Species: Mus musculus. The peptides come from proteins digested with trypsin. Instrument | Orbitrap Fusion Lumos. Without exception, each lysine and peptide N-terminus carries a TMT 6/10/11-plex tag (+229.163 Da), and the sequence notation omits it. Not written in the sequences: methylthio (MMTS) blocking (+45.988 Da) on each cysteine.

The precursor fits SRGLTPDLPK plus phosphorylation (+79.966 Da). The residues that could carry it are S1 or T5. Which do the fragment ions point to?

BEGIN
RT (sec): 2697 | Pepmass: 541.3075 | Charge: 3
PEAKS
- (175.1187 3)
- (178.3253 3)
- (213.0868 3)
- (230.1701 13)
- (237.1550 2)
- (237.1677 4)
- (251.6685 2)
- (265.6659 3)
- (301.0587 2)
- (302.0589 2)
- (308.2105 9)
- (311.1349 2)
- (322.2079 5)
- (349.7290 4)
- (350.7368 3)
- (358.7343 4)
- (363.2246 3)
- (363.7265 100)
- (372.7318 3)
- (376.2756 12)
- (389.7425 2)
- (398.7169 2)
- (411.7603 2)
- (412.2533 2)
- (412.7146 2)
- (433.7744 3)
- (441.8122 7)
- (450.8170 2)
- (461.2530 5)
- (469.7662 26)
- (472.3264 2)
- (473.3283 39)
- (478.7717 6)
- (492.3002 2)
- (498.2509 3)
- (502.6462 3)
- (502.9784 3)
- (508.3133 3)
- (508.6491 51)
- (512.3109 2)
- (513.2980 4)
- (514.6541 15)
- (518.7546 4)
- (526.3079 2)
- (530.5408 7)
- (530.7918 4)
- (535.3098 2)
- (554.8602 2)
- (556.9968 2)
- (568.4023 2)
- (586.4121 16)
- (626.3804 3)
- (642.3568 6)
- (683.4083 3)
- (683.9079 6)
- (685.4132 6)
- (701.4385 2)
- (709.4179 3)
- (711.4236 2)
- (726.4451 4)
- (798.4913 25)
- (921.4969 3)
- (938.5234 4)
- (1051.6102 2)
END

The modified residue is T5: SRGLT[Phospho]PDLPK. The evidence from b2²⁺ at 237.1550, b3²⁺ at 265.6659 and b4²⁺ at 322.2079 fits T5 and not S1.

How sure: very strong, 99%
Marked peaks:
| m/z | ion |
|---|---|
| 376.2756 | y1 +K |
| 473.3283 | y2 +P |
| 237.1677 | y2²⁺ |
| 586.4121 | y3 +L |
| 701.4385 | y4 +D |
| 798.4913 | y5 +P |
| 237.1550 | b2²⁺ +SR |
| 265.6659 | b3²⁺ +G |
| 322.2079 | b4²⁺ +L |
| 412.7146 | b5²⁺ +T[Phospho] |
| 518.7546 | b7²⁺ +PD |
| 568.4023 | y3-H2O |
| 512.3109 | b3-H2O |
| 513.2980 | b3-NH3 |
| 626.3804 | b4-NH3 |
| 726.4451 | b5-H3PO4 |
| 363.7265 | b5-H3PO4²⁺ |
| 412.2533 | b6-H3PO4²⁺ |
| 938.5234 | b7-H3PO4 |
| 469.7662 | b7-H3PO4²⁺ |
| 1051.6102 | b8-H3PO4 |
| 526.3079 | b8-H3PO4²⁺ |
| 508.6491 | precursor-H3PO4³⁺ |
| 213.0868 | int(PD) |
| 230.1701 | whole tag |